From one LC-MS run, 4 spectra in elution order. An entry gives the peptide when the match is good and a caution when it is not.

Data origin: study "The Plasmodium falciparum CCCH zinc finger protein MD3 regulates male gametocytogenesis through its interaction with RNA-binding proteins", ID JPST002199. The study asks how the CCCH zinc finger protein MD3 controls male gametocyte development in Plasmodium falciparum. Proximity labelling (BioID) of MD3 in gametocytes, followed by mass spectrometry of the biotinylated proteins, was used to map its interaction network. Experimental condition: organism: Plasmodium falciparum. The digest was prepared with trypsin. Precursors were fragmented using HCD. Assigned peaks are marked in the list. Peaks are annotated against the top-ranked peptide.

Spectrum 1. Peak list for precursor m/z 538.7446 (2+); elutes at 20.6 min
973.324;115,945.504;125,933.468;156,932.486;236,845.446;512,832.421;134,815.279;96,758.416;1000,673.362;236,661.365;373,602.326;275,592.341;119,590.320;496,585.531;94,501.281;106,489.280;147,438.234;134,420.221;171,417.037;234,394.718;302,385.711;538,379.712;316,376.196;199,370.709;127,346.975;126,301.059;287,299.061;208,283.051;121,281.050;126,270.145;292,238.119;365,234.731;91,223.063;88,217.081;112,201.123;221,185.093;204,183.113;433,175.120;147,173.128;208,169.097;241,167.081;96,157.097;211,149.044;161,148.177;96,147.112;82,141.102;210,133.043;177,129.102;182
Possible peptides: no peptide assigned

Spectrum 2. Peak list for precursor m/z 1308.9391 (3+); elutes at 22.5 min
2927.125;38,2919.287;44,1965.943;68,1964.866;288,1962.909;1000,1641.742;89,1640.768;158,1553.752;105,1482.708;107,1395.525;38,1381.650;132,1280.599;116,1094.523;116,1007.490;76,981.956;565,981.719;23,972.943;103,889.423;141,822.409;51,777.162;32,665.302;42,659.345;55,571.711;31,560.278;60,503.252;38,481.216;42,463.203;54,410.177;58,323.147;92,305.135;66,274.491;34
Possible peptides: unassigned

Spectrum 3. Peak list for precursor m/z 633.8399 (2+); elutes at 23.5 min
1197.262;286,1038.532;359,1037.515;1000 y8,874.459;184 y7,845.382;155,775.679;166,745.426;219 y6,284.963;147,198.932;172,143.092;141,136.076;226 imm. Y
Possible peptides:
1) TKYETELNLR: 0.85
Monoisotopic mass: 1265.6616 Da; Precursor mass error: +2.9 ppm; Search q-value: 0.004

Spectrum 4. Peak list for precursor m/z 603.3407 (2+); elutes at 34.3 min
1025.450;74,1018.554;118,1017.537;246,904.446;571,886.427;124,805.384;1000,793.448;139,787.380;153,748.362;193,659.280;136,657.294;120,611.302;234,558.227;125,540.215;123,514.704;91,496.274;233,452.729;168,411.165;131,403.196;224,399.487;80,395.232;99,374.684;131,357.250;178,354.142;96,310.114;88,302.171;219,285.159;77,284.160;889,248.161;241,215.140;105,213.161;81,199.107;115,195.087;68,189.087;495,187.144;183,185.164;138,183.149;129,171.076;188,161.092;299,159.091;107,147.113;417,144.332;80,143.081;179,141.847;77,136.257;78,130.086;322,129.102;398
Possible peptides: not identified